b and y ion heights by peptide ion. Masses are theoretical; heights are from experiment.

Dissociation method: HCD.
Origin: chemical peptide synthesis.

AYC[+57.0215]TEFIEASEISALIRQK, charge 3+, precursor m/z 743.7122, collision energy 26
147.113   10% y1
235.108   24% b2
395.138   25% b3
608.356   10% y11²⁺
672.878   18% y12²⁺
729.420   31% y13²⁺
802.954   44% y14²⁺
815.510   9% y7
867.475   50% y15²⁺
917.999   97% y16²⁺
998.014   100% y17²⁺

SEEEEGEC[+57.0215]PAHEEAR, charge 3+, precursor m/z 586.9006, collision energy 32
175.119   7% y1
217.082   81% b2
246.156   27% y2
321.154   9% y5²⁺
346.124   18% b3
356.672   2% y6²⁺
375.199   11% y3
405.199   36% y7²⁺
475.167   6% b4
485.214   52% y8²⁺
504.241   22% y4
549.735   7% y9²⁺
578.246   72% y10²⁺
604.210   1% b5
641.300   30% y5
642.767   44% y11²⁺
707.289   27% y12²⁺
712.337   14% y6
771.810   43% y13²⁺
809.390   100% y7
836.331   1% y14²⁺
969.421   25% y8
1098.463   4% y9
1155.485   11% y10
1284.527   4% y11

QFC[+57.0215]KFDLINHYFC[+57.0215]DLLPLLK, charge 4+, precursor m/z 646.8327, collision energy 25
147.113   7% y1
235.670   16% y4²⁺
260.197   6% y2
292.213   6% y5²⁺
348.755   2% y6²⁺
373.281   4% y3
470.334   100% y4
486.283   3% y8²⁺
538.591   4% b12³⁺
559.818   3% y9²⁺
583.418   34% y5
630.276   16% b14³⁺
696.502   11% y6
766.900   9% y12²⁺
770.399   10% y18³⁺
807.382   4% b12²⁺
811.529   13% y7
823.442   11% y13²⁺
879.984   10% y14²⁺
944.911   31% b14²⁺
971.559   5% y8
1001.453   16% b15²⁺
1118.628   5% y9

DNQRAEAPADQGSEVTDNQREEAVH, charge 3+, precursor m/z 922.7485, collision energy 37
156.077   100% y1
255.145   10% y2
326.182   3% y3
491.739   7% y8²⁺
514.237   7% b4
585.274   4% b5
714.317   26% b6
740.369   3% y6
785.354   36% b7
785.858   2% y14²⁺
868.427   2% y7
953.444   17% b9
982.470   9% y8
1068.470   36% b10
1097.497   8% y9
1196.529   3% b11
1198.545   10% y10
1221.032   5% b22²⁺
1297.613   3% y11

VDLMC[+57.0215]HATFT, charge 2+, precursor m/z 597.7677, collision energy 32
120.066   66% y1
215.103   100% b2
267.134   58% y2
328.187   44% b3
368.182   2% y3
378.662   3% b6²⁺
414.181   2% b7²⁺
459.227   4% b4
464.704   4% b8²⁺
576.278   30% y5
619.258   3% b5
736.308   39% y6
756.317   24% b6
827.354   41% b7
867.349   36% y7
928.402   63% b8
980.433   37% y8
1075.470   8% b9
1095.460   47% y9